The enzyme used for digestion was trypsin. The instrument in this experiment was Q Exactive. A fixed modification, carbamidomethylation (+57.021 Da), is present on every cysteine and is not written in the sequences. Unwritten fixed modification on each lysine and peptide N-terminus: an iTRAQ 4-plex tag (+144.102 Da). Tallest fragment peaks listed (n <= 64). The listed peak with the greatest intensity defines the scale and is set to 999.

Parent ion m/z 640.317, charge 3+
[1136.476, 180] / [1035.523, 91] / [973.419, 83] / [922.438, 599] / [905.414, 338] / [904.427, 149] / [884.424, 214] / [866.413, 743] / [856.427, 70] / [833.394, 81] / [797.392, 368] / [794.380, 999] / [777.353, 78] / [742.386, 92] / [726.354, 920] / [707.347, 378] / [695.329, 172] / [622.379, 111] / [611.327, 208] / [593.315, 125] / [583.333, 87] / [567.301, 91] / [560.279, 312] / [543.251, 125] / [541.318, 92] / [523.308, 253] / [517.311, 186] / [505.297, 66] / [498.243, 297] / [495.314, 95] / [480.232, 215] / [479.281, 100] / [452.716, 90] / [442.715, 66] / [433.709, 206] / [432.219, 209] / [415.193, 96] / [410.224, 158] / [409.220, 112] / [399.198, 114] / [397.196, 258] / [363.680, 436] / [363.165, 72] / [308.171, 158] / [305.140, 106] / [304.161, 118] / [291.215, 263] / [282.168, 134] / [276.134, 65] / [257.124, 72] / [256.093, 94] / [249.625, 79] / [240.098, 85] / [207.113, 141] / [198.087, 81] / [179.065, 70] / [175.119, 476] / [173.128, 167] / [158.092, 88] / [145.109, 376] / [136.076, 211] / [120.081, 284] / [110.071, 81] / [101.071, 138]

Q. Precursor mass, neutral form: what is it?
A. 1917.929 Da [(m/z − 1.00728) × 3].

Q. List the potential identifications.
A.
1. HDTLDASLQSFQQER	0.99

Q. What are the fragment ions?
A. 101.071 [immonium Q] | 110.071 [immonium H] | 120.081 [immonium F] | 145.109 [intact tag] | 158.092 [y1-NH3] | 175.119 [y1] | 249.625 [b3²⁺] | 257.124 [internal-QQ] | 276.134 [internal-FQ] | 282.168 [b1] | 304.161 [y2] | 363.165 [internal-QSF] | 363.680 [b5²⁺] | 397.196 [b2] | 399.198 [b6²⁺] | 415.193 [y3-NH3] | 432.219 [y3] | 433.709 [b7-H2O²⁺] | 442.715 [b7²⁺] | 452.716 [y7-H2O²⁺] | 480.232 [b3-H2O] | 498.243 [b3] | 543.251 [y4-NH3] | 560.279 [y4] | 583.333 [a4] | 593.315 [b4-H2O] | 611.327 [b4] | 707.347 [y5] | 726.354 [b5] | 777.353 [y6-NH3] | 794.380 [y6] | 797.392 [b6] | 856.427 [a7] | 866.413 [b7-H2O] | 884.424 [b7] | 904.427 [y7-H2O] | 905.414 [y7-NH3] | 922.438 [y7] | 1035.523 [y8]

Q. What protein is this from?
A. Spectrin alpha chain, erythrocytic 1 (Spta1, P08032), residues 1966 to 1980.

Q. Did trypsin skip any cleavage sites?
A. Missed cleavages: none.

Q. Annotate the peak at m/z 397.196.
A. The identity of the m/z 397.196 peak is b2: the first 2 residues (HD), charge 1+.